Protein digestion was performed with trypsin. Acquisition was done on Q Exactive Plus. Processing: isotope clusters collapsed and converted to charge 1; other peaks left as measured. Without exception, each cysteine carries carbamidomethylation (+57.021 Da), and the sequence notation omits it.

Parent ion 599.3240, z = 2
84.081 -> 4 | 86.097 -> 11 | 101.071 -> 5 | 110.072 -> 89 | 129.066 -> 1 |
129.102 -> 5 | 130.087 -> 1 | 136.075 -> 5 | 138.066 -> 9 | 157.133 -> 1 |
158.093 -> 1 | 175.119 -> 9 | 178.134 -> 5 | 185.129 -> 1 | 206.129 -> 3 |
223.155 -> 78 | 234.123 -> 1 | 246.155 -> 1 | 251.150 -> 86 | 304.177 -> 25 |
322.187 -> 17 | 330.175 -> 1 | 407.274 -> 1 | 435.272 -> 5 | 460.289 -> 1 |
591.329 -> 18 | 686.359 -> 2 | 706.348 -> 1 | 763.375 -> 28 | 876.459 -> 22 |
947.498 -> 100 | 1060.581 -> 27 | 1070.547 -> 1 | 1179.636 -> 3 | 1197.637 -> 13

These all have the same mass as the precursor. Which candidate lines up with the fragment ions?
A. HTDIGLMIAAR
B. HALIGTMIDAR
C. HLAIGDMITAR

C. b and y ions matched: 3 for A, 8 for B and 12 for C.

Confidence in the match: near certain
Fragment annotation:
m/z 86.097: imm L/I
m/z 110.072: imm H
m/z 157.133: LA-CO internal
m/z 158.093: y1-NH3
m/z 175.119: y1
m/z 185.129: LA internal
m/z 223.155: a2
m/z 246.155: y2
m/z 251.150: b2
m/z 304.177: b3-H2O
m/z 322.187: b3
m/z 330.175: y3-NH3
m/z 407.274: a4
m/z 435.272: b4
m/z 460.289: y4
m/z 591.329: y5
m/z 706.348: y6
m/z 763.375: y7
m/z 876.459: y8
m/z 947.498: y9
m/z 1060.581: y10
m/z 1197.637: prec